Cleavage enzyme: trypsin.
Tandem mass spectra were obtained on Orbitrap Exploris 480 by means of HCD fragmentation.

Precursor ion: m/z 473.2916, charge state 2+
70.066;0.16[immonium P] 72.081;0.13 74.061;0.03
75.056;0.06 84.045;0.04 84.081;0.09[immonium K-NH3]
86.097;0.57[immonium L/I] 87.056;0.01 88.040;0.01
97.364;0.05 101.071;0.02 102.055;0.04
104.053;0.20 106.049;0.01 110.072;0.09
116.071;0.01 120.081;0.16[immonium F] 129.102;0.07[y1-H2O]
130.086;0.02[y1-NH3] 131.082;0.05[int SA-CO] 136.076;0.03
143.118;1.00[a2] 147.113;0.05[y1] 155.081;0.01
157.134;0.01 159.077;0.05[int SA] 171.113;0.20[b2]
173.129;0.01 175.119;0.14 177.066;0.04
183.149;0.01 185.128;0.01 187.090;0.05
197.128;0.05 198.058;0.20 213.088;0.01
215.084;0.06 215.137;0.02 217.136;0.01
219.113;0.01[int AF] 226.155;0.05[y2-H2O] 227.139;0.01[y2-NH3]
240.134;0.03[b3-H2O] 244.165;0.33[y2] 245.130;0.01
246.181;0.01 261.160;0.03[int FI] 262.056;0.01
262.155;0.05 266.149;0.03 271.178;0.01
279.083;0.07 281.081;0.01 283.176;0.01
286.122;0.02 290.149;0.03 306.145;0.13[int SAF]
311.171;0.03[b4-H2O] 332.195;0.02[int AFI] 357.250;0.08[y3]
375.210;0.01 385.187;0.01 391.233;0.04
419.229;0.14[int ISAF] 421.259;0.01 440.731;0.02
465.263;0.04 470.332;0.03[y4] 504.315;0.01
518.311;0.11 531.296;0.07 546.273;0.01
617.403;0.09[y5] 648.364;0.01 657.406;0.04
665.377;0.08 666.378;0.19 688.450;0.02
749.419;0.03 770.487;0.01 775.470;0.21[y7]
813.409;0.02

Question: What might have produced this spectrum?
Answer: GISAFILPK
Assignment confidence: very high, 99%

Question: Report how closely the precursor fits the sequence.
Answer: With a calculated m/z of 473.2920, the error comes to -0.9 ppm.